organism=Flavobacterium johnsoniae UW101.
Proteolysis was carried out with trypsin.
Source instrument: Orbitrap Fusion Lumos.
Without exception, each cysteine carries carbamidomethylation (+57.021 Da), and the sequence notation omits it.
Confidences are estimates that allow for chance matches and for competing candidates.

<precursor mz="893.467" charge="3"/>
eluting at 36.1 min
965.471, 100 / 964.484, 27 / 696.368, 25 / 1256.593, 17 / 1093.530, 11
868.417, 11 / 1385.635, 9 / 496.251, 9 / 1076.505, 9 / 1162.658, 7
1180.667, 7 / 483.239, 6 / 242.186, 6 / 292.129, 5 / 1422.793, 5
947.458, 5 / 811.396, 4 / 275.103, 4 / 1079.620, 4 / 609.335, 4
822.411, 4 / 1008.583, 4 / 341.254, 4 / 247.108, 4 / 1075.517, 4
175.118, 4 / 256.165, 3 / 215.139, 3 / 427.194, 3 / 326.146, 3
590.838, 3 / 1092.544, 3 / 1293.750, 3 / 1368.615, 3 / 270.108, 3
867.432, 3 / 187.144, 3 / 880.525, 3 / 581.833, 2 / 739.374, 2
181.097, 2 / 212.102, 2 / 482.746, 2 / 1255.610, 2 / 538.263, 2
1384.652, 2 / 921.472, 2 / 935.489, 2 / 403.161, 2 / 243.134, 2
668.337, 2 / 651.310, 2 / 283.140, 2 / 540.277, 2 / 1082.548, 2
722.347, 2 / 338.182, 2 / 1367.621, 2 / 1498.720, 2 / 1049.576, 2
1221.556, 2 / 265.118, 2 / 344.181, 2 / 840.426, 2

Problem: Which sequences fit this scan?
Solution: IKVPNNTLGAATIEYQPGN(deam)SIGTYR (99%)

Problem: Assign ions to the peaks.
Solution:
175.118,y1
338.182,y2
496.251,y4
609.335,y5
696.368,y6
811.396,y7
868.417,y8
965.471,y9
483.239,y9^2
1093.530,y10
1256.593,y11
1385.635,y12
1498.720,y13
242.186,b2
341.254,b3
880.525,b8
1008.583,b10
1079.620,b11
1180.667,b12
590.838,b12^2
1293.750,b13
1422.793,b14
947.458,y9-H2O
1075.517,y10-H2O
1076.505,y10-NH3
538.263,y10-H2O^2
1367.621,y12-H2O
1368.615,y12-NH3
1162.658,b12-H2O
581.833,b12-H2O^2
187.144,internal-TL-CO
212.102,internal-PN
215.139,internal-TL
243.134,internal-IE
247.108,internal-TY-H2O
265.118,internal-TY
270.108,internal-PGN(deam)
283.140,internal-QPG
292.129,internal-YQ
326.146,internal-PNN
344.181,internal-TIE
427.194,internal-PNNT
540.277,internal-PNNTL

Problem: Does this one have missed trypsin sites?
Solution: 1: after K2.

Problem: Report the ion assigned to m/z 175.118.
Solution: Ion: y1. m/z: 175.118. Corresponds to the last residue (R), charge 1+.

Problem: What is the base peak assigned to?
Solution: That peak, m/z 965.471, is y9: the last 9 residues (PGNSIGTYR), charge 1+.

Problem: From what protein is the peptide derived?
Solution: YD repeat protein (Fjoh_0606, A5FMC0), residues 3051 to 3075.